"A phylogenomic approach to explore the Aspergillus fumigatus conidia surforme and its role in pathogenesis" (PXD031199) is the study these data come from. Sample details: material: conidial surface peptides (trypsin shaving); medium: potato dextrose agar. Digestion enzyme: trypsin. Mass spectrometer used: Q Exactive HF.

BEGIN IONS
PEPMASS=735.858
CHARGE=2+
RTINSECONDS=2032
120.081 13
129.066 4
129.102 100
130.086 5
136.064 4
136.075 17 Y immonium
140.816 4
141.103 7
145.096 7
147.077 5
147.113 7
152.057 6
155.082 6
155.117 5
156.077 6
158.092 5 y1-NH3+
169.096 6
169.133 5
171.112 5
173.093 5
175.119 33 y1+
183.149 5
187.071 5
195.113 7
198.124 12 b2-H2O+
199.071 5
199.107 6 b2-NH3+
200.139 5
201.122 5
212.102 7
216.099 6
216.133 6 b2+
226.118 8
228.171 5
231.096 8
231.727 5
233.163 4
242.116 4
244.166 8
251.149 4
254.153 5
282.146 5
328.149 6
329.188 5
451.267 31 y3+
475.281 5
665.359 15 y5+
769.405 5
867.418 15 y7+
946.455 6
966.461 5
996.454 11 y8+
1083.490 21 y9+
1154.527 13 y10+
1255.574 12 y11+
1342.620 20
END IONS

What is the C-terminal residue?
That is arginine (R).

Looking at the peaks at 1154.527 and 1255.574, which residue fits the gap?
Gap: 101.047 | Match: threonine (T) | Residue mass: 101.048

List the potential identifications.
KSTASESDVDYLR
Conf.: near certain, 99%